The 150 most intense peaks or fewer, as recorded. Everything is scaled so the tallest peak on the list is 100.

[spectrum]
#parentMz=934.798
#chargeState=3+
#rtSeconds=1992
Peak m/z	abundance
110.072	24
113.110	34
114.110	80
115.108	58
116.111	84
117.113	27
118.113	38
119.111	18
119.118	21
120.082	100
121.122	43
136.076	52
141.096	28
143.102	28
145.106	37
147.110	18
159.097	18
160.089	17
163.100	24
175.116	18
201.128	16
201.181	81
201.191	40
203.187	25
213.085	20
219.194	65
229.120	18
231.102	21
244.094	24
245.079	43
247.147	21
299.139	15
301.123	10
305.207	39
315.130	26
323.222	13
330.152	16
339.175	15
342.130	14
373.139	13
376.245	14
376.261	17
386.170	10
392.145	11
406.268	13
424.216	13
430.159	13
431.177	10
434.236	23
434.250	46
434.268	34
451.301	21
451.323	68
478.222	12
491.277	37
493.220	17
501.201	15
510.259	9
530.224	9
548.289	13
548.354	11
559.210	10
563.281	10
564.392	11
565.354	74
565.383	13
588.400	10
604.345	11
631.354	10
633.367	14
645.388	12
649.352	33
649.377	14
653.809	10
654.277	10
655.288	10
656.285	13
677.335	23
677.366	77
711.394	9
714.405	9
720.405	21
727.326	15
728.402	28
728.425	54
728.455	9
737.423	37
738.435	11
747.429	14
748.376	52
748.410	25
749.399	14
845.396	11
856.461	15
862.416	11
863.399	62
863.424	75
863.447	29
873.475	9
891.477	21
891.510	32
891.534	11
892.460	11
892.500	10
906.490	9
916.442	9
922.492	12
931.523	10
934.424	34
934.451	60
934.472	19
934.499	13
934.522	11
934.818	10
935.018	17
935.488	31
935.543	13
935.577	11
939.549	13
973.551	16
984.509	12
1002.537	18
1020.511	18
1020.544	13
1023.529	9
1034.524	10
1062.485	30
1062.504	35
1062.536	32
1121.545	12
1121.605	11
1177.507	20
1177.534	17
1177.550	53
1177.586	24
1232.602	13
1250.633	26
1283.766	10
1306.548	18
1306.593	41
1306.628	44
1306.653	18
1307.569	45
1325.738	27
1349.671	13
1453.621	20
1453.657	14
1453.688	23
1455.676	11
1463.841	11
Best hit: [+304.2054]-EGWADAQDEFVETEYYNK[+304.2054]
Certainty: near certain, 99%
Runners-up: none
Modified residues: an iTRAQ 8-plex tag on the N-terminus and an iTRAQ 8-plex tag on K18
Chemical formula: C112[13C]14H180N28[15N]2O42
Calculated monoisotopic mass: 2801.3282 Da
Share of listed intensity explained: 36%
Fragment assignments:
reporter ion: 113.110
reporter ion: 114.110
reporter ion: 115.108
reporter ion: 116.111
reporter ion: 117.113
reporter ion: 118.113
reporter ion: 119.111
reporter ion: 119.118
reporter ion: 121.122
immonium Y: 136.076
internal DAQ: 315.130
internal QDE: 373.139
internal ADAQ: 386.170
internal DEF: 392.145
a1+: 406.268
internal DAQD: 430.159
b1+: 434.250
y1+: 451.323
b2+: 491.277
y2+: 565.354
a3+: 649.352
b3+: 677.366
y3-NH3+: 711.394
y3+: 728.425
b5-H2O+: 845.396
y11-NH3++: 862.416
b5+: 863.424
y4-H2O+: 873.475
y4+: 891.477
b6-H2O+: 916.442
y5-H2O+: 1002.537
y5+: 1020.544
a7+: 1034.524
b7+: 1062.504
b8+: 1177.550
y7-H2O+: 1232.602
y7+: 1250.633
b9+: 1306.593
y8+: 1349.671
b10+: 1453.657

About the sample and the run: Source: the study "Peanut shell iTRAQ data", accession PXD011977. Sample organism: Arachis hypogaea. The sample: run type: fraction series; material: shell; extract: high-pH reversed-phase peptide fraction; itraq channels: mixed treatment conditions. The sample was digested using trypsin. Tandem mass spectra were obtained on TripleTOF 5600.